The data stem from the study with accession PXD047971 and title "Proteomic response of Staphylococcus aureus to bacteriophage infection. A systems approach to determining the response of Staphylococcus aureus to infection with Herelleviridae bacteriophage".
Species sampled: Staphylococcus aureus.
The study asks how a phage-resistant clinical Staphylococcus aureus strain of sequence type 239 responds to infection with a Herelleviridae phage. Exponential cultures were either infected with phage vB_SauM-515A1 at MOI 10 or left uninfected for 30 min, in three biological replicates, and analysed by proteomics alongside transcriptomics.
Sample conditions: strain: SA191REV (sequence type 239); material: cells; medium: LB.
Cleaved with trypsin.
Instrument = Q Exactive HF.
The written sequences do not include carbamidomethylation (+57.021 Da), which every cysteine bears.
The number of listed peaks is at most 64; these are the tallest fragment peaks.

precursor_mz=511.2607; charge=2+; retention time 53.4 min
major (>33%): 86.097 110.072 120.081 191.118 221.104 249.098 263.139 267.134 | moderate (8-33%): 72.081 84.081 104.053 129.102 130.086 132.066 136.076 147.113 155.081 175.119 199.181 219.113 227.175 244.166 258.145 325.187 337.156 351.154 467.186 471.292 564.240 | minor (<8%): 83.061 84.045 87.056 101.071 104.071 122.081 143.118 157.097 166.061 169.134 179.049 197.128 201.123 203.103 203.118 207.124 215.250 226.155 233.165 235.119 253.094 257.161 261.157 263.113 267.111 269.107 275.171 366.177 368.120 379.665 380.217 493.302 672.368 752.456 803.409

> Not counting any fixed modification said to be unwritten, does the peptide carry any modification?
No, none to report.

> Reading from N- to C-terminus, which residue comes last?
It is lysine (K).

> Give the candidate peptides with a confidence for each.
1. AFMSNPVQK, probability 99%

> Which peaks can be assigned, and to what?
ion	m/z
V immonium	72.081
Q-17 immonium	84.045
K-17 immonium	84.081
N immonium	87.056
Q immonium	101.071
M immonium	104.053
F immonium	120.081
y1-18	129.102
y1-17	130.086
y1	147.113
a2	191.118
b2	219.113
y2-18	257.161
y2-17	258.145
y2	275.171
int PVQ	325.187
y4	471.292
y6	672.368
y7	803.409

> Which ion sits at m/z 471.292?
m/z 471.292 represents y4, namely the last 4 residues (PVQK), charge 1+.

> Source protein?
Type VII secretion system accessory factor EsaA (esaA, Q99WU3), residues 798 to 806.